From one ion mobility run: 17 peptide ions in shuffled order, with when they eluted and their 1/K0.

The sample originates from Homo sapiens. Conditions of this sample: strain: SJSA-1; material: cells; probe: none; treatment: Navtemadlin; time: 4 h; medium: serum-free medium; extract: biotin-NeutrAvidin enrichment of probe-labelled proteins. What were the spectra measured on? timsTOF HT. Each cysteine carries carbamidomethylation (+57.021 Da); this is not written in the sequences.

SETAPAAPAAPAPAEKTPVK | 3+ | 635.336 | 5.5 min | 0.886
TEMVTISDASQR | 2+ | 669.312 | 7.1 min | 0.990
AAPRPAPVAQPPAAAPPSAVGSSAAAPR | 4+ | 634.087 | 7.4 min | 0.999
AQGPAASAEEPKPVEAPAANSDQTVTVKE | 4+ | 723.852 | 7.3 min | 1.027
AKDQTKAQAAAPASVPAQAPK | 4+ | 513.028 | 4.0 min | 0.888
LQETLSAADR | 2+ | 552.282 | 5.2 min | 0.914
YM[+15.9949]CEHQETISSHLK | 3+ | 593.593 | 4.2 min | 0.905
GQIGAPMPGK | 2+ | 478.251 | 5.4 min | 0.854
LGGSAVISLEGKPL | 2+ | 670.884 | 13.8 min | 0.984
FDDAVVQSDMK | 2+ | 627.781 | 7.8 min | 0.985
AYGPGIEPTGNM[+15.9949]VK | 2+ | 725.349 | 6.7 min | 1.022
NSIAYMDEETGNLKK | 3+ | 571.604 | 7.5 min | 0.892
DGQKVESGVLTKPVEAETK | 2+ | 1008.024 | 6.4 min | 1.222
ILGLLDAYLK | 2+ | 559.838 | 18.5 min | 0.948
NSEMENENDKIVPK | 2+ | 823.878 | 4.9 min | 1.089
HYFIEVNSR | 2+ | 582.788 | 7.4 min | 0.990
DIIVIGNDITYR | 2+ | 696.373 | 14.5 min | 1.055